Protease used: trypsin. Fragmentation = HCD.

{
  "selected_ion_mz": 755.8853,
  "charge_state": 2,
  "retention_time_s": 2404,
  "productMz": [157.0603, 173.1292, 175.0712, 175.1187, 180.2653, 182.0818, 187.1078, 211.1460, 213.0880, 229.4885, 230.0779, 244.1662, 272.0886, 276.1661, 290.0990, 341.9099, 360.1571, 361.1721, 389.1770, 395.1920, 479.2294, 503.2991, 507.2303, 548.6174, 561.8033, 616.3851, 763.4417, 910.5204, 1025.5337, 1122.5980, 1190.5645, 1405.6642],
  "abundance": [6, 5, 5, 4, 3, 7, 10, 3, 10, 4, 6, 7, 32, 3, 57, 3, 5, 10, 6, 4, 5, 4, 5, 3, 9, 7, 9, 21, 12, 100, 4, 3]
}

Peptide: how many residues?
The peptide is 13 residues long.

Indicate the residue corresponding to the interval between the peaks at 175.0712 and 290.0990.
The residue mass of aspartate (D) is 115.0269, which matches the gap of 115.0278.

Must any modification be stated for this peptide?
Modifications to report: none.

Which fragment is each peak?
175.1187 y1; 276.1661 y2; 503.2991 y4; 616.3851 y5; 763.4417 y6; 910.5204 y7; 1025.5337 y8; 1122.5980 y9; 561.8033 y9 2+; 175.0712 b2; 290.0990 b3; 157.0603 b2-H2O; 272.0886 b3-H2O; 213.0880 int. PD; 360.1571 int. PDF

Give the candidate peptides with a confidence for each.
SSDVPDFFLNITR 99%

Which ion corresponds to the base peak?
That peak, m/z 1122.5980, is y9: the last 9 residues (PDFFLNITR), charge 1+.

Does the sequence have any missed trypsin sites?
Missed cleavages: none.